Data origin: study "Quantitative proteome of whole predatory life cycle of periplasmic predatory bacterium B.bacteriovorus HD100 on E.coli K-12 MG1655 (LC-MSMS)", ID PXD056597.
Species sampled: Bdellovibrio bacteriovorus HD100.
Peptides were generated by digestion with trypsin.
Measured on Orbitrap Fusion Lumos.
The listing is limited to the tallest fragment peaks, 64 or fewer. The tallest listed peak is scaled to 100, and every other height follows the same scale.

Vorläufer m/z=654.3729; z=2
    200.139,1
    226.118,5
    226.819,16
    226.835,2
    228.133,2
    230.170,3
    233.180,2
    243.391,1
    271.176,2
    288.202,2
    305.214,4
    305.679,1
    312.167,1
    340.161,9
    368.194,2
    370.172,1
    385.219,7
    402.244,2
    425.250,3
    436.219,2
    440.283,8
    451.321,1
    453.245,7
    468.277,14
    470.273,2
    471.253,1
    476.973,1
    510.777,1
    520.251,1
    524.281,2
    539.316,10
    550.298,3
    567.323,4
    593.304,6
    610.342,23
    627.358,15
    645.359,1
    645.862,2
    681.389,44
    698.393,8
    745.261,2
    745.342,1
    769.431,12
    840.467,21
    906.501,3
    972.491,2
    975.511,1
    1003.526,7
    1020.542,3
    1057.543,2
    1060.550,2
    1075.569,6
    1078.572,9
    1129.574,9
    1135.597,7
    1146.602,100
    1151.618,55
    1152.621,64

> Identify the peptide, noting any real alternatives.
  [TMTpro]-YAAAPQNLR (secure)

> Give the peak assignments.
y2-NH3+ at 271.176, y2+ at 288.202, whole tag at 305.214, PQN internal at 340.161, AAPQ internal at 368.194, y7++ at 385.219, y3+ at 402.244, a1+ at 440.283, PQNL internal at 453.245, b1+ at 468.277, b2+ at 539.316, y5+ at 627.358, precursor-NH3++ at 645.862, b4+ at 681.389, y6+ at 698.393, y7+ at 769.431, y8+ at 840.467, b6+ at 906.501, b7+ at 1020.542

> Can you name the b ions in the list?
b1, b2, b4, b6 and b7.

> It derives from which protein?
Putative lipoprotein (Bd0296, Q6MR05), residues 797 to 805.